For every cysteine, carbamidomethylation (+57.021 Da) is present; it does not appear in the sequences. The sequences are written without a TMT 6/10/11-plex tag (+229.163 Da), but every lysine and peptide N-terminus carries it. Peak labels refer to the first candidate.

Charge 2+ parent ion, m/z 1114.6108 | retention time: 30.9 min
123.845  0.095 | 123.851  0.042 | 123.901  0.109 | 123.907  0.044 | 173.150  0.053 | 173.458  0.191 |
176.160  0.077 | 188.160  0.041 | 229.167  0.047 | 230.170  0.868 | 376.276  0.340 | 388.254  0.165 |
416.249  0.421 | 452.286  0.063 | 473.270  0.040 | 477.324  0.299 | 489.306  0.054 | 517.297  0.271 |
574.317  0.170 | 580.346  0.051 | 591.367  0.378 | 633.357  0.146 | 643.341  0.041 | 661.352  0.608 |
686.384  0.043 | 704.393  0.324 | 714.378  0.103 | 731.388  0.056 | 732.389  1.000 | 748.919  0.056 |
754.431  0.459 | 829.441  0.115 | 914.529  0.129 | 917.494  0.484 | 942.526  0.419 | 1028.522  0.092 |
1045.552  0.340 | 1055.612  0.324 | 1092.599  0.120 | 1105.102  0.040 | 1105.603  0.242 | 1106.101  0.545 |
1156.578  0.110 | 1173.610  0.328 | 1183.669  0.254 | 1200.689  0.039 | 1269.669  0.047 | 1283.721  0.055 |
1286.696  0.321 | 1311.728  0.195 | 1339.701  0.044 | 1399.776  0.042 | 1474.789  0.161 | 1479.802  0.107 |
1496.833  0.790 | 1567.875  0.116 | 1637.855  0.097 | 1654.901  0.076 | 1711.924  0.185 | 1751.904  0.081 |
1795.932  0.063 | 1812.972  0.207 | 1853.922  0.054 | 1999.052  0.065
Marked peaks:
230.17: cleaved tag
376.28: y1
388.25: a1
416.25: b1
452.29: internal PILQ
477.32: y2
489.31: a2
517.30: b2
574.32: b3
580.35: internal PILQQ
591.37: y3
633.36: a4
643.34: b4-H2O
661.35: b4
704.39: a5
714.38: b5-H2O
732.39: b5
748.92: y10++
754.43: y4
829.44: b6
914.53: a7
917.49: y5
942.53: b7
1028.52: y6-NH3
1045.55: y6
1055.61: b8
1105.60: precursor-H2O++
1106.10: precursor-NH3++
1156.58: y7-NH3
1173.61: y7
1183.67: b9
1269.67: y8-NH3
1286.70: y8
1311.73: b10
1399.78: y9
1474.79: b11
1479.80: y10-NH3
1496.83: y10
1567.88: y11
1637.86: b12
1654.90: y12
1711.92: y13
1751.90: b13
1795.93: y14-NH3
1812.97: y14
Possible peptides:
#1 WTGSAPILQQYYNTK | secure
Mods: only the fixed ones; Elemental formula: C98[13C]8H160N22[15N]2O28; Precursor mass error: +1.2 ppm; Stretches of unproven order: none

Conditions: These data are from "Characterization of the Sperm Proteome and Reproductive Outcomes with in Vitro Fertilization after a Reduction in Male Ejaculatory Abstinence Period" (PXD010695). Species: Homo sapiens. Sample details: material: sperm from semen; clinical group: normal. The digesting enzyme was trypsin. Data were collected with HCD fragmentation on Orbitrap Fusion.